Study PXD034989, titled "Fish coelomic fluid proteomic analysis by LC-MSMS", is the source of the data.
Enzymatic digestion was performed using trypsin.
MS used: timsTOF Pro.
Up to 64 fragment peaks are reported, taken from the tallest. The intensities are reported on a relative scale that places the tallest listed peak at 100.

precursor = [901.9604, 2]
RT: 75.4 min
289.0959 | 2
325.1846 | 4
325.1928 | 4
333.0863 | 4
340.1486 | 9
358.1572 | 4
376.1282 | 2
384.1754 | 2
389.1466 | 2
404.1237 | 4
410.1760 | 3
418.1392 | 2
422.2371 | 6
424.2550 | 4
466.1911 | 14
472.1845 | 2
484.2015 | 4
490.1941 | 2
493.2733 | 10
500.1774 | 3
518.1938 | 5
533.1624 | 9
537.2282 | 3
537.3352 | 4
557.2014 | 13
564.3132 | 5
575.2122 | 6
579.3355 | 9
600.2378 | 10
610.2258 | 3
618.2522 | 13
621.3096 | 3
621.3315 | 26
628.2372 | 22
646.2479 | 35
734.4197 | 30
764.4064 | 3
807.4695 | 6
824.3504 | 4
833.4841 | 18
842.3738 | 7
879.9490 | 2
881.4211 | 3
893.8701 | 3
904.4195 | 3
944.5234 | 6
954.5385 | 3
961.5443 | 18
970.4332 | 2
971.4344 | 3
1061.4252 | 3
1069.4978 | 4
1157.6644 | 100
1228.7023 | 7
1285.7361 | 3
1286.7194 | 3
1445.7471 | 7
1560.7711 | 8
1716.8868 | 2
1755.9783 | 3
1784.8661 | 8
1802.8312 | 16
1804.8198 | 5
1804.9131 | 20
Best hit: ELDC[Carbamidomethyl]GAPVQVLGAAAFGK (99%)
Modifications: carbamidomethylation on C4; Formula: C79H127N21O25S; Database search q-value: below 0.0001; Precursor neutral mass: 1801.906 Da; Residues the ladder does not order: E1-L2, P7-V8, A15-K18
Matched peaks: int. C[Carbamidomethyl]GA 289.10, int. PVQ 325.18, int. DC[Carbamidomethyl]G 333.09, b3-H2O 340.15, b3 358.16, int. LDC[Carbamidomethyl] 389.15, int. DC[Carbamidomethyl]GA 404.12, y4 422.24, int. PVQV 424.26, a4 490.19, y5 493.27, b4-H2O 500.18, b4 518.19, int. PVQVL 537.34, b5-H2O 557.20, y6 564.31, b5 575.21, y12^2 579.34, a6 618.25, y7 621.33, b6-H2O 628.24, b6 646.25, y8 734.42, b8-H2O 824.35, y9 833.48, b8 842.37, y10-NH3 944.52, y10 961.54, b9 970.43, b9 M+1 971.43, b10 1069.50, y12 1157.66, y13 1228.70, y14 1285.74, y15 1445.75, y16 1560.77